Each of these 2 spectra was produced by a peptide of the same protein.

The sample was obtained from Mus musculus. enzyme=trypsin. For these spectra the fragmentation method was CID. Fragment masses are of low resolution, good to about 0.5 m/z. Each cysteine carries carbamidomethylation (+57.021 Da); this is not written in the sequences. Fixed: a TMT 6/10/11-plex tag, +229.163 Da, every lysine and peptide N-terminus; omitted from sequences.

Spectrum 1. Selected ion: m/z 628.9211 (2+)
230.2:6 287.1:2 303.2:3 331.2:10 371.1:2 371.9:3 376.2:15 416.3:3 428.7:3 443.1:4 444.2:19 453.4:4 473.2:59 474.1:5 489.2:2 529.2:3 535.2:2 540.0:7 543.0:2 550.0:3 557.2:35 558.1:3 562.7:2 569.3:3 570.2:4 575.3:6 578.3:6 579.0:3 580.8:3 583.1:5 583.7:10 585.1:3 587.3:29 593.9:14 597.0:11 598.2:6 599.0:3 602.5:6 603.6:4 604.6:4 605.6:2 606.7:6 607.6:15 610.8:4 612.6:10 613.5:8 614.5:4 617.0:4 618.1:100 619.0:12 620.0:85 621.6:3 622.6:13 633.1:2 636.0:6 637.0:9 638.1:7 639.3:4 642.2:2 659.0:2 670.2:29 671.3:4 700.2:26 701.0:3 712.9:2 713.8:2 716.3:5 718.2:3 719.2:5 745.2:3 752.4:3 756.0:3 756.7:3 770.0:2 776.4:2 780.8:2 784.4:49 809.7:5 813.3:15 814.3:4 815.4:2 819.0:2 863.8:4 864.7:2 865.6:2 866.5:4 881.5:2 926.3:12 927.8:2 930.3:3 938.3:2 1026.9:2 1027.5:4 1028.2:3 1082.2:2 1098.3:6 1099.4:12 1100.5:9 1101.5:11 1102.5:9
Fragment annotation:
* 376.2 = y1
* 473.2 = y2
* 587.3 = y3
* 700.2 = y4
* 813.3 = y5
* 926.3 = y6
* 331.2 = b1
* 444.2 = b2
* 557.2 = b3
* 670.2 = b4
* 784.4 = b5
* 881.5 = b6
* 569.3 = y3-H2O
* 570.2 = y3-NH3
* 416.3 = a2
* 529.2 = a3
* 620.0 = precursor-H2O++
* 474.1 = y2 iso1
* 558.1 = b3 iso1
* 671.3 = b4 iso1
* 701.0 = y4 iso1
* 814.3 = y5 iso1
Best hit: TLLLNPK (98%)

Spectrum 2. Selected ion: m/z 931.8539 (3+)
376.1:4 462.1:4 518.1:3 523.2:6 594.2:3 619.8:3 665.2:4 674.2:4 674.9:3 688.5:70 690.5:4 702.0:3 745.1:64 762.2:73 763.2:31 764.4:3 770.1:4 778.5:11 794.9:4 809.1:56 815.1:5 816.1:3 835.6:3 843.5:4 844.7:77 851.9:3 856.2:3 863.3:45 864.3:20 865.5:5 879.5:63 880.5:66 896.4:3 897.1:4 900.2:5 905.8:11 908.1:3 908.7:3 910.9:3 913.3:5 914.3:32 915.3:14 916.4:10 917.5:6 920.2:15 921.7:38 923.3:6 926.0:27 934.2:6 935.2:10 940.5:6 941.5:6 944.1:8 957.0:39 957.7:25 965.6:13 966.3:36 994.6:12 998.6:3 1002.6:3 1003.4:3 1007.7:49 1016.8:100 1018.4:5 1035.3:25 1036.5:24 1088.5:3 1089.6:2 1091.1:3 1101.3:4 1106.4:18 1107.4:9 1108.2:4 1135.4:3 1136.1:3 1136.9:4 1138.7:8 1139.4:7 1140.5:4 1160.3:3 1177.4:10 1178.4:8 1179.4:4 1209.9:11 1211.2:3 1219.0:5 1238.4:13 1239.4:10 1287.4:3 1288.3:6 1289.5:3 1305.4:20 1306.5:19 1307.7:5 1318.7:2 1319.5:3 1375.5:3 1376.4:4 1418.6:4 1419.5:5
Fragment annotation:
* 376.1 = y1
* 523.2 = y2
* 594.2 = y3
* 665.2 = y4
* 762.2 = y5
* 863.3 = y6
* 1035.3 = y8
* 1106.4 = y9
* 1177.4 = y10
* 1305.4 = y11
* 1418.6 = y12
* 778.5 = y13++
* 1138.7 = y20++
* 518.1 = b2
* 914.3 = b6
* 1139.4 = b8
* 1238.4 = b9
* 1375.5 = b10
* 688.5 = b10++
* 745.1 = b11++
* 809.1 = b12++
* 844.7 = b13++
* 879.5 = b14++
* 966.3 = b16++
* 1016.8 = b17++
* 1018.4 = y8-NH3
* 957.0 = b16-H2O++
* 926.0 = precursor-H2O+++
* 763.2 = y5 iso1
* 864.3 = y6 iso1
* 915.3 = b6 iso1
* 1107.4 = y9 iso1
* 1140.5 = b8 iso1
* 1178.4 = y10 iso1
* 1239.4 = b9 iso1
* 1306.5 = y11 iso1
Best hit: QCPSIVPQVHIQAATATPAAFK (99%)

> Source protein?
G protein-regulated inducer of neurite outgrowth 3 (Gprin3, Q8BWS5).

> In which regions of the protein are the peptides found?
QCPSIVPQVHIQAATATPAAFK (378-399), TLLLNPK (550-556).

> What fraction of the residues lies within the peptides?
A total of 29 of 763 residues (4%).